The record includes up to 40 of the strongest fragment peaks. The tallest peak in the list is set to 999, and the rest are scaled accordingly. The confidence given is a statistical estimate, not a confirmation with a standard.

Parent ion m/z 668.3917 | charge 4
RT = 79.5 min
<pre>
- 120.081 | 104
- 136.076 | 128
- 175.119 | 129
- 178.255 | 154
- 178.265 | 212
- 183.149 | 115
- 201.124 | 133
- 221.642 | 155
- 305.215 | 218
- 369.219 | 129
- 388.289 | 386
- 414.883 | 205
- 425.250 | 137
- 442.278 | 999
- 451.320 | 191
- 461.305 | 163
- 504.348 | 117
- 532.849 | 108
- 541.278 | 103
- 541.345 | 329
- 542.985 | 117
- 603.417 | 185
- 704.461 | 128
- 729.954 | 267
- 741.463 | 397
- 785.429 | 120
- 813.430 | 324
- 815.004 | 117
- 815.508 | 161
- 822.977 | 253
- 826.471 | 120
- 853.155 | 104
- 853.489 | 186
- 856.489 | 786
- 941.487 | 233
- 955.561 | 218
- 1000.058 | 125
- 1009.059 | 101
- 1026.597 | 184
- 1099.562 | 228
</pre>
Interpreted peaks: 442.28 [y4], 856.49 [y8], 741.46 [y7], 541.35 [y5], 813.43 [b7], 729.95 [y11^2+], 822.98 [b12^2+], 941.49 [b8], 1099.56 [b10], 955.56 [y9], 305.22 [tag ion], 853.49 [y21^3+ isotope], 603.42 [int GIK[TMTpro]], 1026.60 [y10], 815.51 [y13^2+ isotope], 221.64 [y4^2+], 425.25 [y4-NH3], 201.12 [b2], 175.12 [y1], 704.46 [int TGIK[TMTpro]], 1000.06 [b16-H2O^2+], 785.43 [a7], 815.00 [y13^2+], 504.35 [int K[TMTpro]A], 853.16 [y21^3+], 541.28 [b10-H2O^2+], 1009.06 [b16^2+]
Sequences that fit:
  ISVREPMQTGIK[TMTpro]AVDSLVPIGR [very high]
Matched intensity: 75%; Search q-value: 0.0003; Precursor neutral mass: 2669.538 Da; Order not fixed by the main ion series: V3-M7, P19-G21

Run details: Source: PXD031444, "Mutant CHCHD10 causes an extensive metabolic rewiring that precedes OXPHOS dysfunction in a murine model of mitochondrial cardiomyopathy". The sample was taken from Mus musculus. Experimental condition: material: heart. enzyme=trypsin. Fragmentation: HCD; instrument: Orbitrap Fusion Lumos.